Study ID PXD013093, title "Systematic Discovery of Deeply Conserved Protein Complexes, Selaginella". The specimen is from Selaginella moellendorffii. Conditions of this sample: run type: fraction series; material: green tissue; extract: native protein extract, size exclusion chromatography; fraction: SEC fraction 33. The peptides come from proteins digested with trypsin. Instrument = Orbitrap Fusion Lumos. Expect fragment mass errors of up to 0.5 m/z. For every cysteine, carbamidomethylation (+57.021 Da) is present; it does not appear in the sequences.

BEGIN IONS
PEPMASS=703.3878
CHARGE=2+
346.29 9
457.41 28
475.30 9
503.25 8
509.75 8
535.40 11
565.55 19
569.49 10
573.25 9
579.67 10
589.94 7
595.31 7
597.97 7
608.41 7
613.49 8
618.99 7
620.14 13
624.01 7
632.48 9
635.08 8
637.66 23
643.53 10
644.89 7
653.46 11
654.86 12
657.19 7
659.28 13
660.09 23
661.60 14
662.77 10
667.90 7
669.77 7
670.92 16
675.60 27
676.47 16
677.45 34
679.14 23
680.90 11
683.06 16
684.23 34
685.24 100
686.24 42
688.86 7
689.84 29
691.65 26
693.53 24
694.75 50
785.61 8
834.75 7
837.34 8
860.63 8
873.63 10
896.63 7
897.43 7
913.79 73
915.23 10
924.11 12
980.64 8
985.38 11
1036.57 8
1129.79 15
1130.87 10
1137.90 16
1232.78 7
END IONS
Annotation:
b3-H2O: 346.29
y8 2+: 457.41
b4-H2O: 475.30
y10 2+: 565.55
y5: 632.48
b6-H2O: 643.53
b6: 661.60
precursor-H2O 2+: 694.75
y8-NH3: 896.63
y8: 913.79
y10: 1129.79
y10 iso1: 1130.87
Proposed peptide: YLSEPALETVKR
Est. probability: 0.98
Also possible: none
Modifications: none
Elemental formula: C63H104N16O20
Mass error: -0.2 ppm
Matched intensity: 25%
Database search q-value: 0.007
Precursor neutral mass: 1404.761 Da